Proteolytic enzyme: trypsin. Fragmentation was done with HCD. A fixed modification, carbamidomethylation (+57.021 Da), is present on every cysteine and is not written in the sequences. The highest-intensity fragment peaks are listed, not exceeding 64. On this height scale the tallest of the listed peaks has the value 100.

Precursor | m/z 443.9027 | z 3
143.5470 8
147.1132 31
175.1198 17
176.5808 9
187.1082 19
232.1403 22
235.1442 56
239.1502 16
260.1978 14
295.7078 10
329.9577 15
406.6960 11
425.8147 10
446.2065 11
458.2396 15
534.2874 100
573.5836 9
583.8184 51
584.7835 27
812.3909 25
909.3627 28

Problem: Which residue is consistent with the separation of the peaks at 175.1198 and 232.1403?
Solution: The difference is 57.0205, which corresponds to glycine (G), residue mass 57.0215.

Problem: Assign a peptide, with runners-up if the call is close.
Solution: YVVRPGEAPEGR (high)

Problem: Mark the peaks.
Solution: 175.1198 y1, 232.1403 y2, 235.1442 a2, 406.6960 y8^2+, 458.2396 y4, 534.2874 y10^2+, 583.8184 y11^2+, 812.3909 y8

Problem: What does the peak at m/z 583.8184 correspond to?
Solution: The ion y11^2+ gives the peak at m/z 583.8184; it corresponds to the last 11 residues (VVRPGEAPEGR), charge 2+.

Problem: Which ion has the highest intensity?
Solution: m/z 534.2874 = y10^2+; the last 10 residues (VRPGEAPEGR), charge 2+.